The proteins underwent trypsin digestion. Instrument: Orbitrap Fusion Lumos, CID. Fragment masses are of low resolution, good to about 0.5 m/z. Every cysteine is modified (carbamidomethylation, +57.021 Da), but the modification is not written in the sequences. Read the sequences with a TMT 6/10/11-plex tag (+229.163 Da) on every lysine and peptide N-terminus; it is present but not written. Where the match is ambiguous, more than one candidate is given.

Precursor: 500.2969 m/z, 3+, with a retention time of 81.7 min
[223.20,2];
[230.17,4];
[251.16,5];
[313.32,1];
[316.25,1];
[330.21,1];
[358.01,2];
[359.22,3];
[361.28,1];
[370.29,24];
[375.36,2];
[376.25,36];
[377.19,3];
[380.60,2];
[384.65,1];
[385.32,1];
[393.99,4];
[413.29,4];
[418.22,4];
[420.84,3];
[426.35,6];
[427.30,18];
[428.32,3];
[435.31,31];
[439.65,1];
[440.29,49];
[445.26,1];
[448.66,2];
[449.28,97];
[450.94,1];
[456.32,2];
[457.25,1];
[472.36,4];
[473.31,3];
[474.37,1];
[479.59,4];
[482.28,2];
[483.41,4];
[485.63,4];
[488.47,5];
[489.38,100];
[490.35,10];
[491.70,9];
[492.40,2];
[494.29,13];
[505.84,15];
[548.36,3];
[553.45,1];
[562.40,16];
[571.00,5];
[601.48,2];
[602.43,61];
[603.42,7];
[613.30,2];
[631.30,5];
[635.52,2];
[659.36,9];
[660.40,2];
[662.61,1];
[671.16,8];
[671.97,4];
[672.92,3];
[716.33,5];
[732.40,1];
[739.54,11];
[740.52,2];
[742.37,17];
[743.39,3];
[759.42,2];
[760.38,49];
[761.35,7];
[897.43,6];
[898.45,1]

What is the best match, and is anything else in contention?
1. ENWTHLLK (prob. 99%)

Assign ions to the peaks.
370.29: y4++, 376.25: y1+, 377.19: y1+ isotope, 420.84: y5++, 440.29: b5-H2O++, 449.28: b5++, 472.36: y2-NH3+, 489.38: y2+, 490.35: y2+ isotope, 494.29: p-H2O+++, 505.84: b6++, 562.40: b7++, 571.00: y7++, 602.43: y3+, 603.42: y3+ isotope, 631.30: a3+, 659.36: b3+, 660.40: b3+ isotope, 739.54: y4+, 740.52: y4+ isotope, 742.37: b4-H2O+, 760.38: b4+, 761.35: b4+ isotope, 897.43: b5+, 898.45: b5+ isotope

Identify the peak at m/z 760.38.
m/z 760.38 is labelled b4+, which refers to the first 4 residues (ENWT), charge 1+.